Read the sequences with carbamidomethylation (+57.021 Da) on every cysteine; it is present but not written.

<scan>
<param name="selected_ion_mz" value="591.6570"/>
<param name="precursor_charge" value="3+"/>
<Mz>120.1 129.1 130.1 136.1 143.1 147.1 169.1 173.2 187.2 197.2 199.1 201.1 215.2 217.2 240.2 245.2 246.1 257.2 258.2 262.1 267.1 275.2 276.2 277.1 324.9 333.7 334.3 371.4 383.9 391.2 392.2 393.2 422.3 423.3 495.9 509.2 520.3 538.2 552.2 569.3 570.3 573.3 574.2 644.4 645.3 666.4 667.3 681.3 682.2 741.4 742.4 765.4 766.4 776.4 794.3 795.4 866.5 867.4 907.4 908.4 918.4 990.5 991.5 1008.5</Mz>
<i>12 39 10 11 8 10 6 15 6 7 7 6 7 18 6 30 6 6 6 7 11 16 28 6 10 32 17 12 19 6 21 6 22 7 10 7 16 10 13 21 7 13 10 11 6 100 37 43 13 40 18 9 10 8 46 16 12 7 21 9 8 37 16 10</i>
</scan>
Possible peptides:
- N[Deamidated]GIEHEILTVPFFKK (prob. 0.99)
Mods: deamidation on N1 | Calculated monoisotopic mass: 1771.9509 Da | Precursor error: -1.0 ppm | Cleavages seen: 11 of 14 | Order not fixed by the main ion series: N1-G2, I3-H5
Fragment assignments: imm(F) 120.1, y1-H2O 129.1, y1 147.1, b2 173.2, y2-H2O 257.2, y2 275.2, y5²⁺ 333.7, y3 422.3, y3 13C 423.3, b9-H2O²⁺ 495.9, b5 552.2, y4 569.3, y4 13C 570.3, y5 666.4, y5 13C 667.3, b6 681.3, b6 13C 682.2, y6 765.4, b7-H2O 776.4, b7 794.3, b7 13C 795.4, y7 866.5, y7 13C 867.4, b8 907.4, b8 13C 908.4, b9-H2O 990.5, b9-H2O 13C 991.5, b9 1008.5

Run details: This sample is of Plasmodium berghei anka origin. Sample details: strain: ANKA. Low-resolution MS/MS; allow 0.5 m/z on fragment masses.